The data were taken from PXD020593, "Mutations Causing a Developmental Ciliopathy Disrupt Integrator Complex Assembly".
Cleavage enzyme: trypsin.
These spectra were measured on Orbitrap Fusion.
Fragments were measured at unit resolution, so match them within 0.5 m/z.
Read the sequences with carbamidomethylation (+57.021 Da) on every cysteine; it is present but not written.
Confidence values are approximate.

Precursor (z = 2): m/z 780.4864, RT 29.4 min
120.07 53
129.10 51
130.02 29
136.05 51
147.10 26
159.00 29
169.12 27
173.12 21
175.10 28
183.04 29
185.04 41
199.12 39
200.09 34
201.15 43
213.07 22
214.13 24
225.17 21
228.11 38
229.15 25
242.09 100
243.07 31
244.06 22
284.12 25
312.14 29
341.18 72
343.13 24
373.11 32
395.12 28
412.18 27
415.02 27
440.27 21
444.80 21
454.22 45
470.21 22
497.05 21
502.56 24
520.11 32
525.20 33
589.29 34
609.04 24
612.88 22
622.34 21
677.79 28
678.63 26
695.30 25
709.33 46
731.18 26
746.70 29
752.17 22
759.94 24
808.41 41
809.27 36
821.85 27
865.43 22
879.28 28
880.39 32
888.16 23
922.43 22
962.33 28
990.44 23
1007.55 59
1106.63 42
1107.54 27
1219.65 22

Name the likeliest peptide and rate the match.
LQVLVQAVALLQHK (prob. 0.99)

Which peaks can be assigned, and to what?
- y1-18, 129.10
- y1, 147.10
- a2, 214.13
- b2-17, 225.17
- b2, 242.09
- y2, 284.12
- b3, 341.18
- y3-17, 395.12
- y3, 412.18
- y8^2+, 440.27
- b4, 454.22
- y4, 525.20
- y6, 709.33
- y7, 808.41
- b9, 922.43
- y9, 1007.55
- y10, 1106.63
- y10 iso1, 1107.54
- y11, 1219.65

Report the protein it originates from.
Integrator complex subunit 1 (IntS1, Q9W1C5, Drosophila melanogaster), residues 1819 to 1832.

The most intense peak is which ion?
m/z 242.09 is due to b2, that is, the first 2 residues (LQ), charge 1+.